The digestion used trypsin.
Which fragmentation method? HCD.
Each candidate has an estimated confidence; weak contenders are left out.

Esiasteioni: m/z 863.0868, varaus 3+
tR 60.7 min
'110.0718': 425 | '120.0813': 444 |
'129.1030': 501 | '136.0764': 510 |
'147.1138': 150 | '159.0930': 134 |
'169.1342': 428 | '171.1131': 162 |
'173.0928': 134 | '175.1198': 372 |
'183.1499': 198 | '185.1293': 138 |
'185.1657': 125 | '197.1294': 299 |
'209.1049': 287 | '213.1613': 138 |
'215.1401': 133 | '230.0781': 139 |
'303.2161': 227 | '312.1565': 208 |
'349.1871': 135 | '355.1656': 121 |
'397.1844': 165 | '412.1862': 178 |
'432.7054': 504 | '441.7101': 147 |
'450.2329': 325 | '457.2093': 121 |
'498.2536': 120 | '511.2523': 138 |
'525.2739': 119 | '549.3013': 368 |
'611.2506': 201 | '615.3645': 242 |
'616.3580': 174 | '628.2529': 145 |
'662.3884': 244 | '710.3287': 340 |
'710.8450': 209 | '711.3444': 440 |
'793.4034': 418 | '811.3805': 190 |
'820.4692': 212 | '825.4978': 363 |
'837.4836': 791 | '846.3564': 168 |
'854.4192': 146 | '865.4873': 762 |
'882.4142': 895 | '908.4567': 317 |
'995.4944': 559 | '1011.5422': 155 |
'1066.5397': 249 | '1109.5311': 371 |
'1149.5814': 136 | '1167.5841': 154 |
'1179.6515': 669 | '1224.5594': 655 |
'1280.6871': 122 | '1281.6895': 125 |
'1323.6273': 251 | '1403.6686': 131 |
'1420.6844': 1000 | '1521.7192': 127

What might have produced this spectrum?
AHTDWVTAIATPVDNSDMIVTSSR
Estimated confidence: 0.99

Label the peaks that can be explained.
175.12: y1
349.19: y3
450.23: y4
549.30: y5
662.39: y6
908.46: y8
1109.53: y10
1224.56: y11
1323.63: y12
1420.68: y13
710.85: y13^2
1521.72: y14
209.10: b2
710.33: b6
811.38: b7
882.41: b8
441.71: b8^2
995.49: b9
498.25: b9^2
1066.54: b10
1167.58: b11
1403.67: y13-NH3
397.18: b7-H2O^2
432.71: b8-H2O^2
1149.58: b11-H2O
854.42: a8
169.13: internal PV-CO
173.09: internal TA
185.13: internal AI
185.17: internal IV-CO
197.13: internal PV
213.16: internal IV
230.08: internal DN
312.16: internal PVD
110.07: immonium H
159.09: immonium W

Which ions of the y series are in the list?
y1, y3, y4, y5, y6, y8, y10, y11, y12, y13 and y14.

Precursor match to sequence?
The m/z calculates to 863.0867, so the error is +0.1 ppm.

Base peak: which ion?
The m/z 1420.6844 peak is y13, meaning the last 13 residues (PVDNSDMIVTSSR), charge 1+.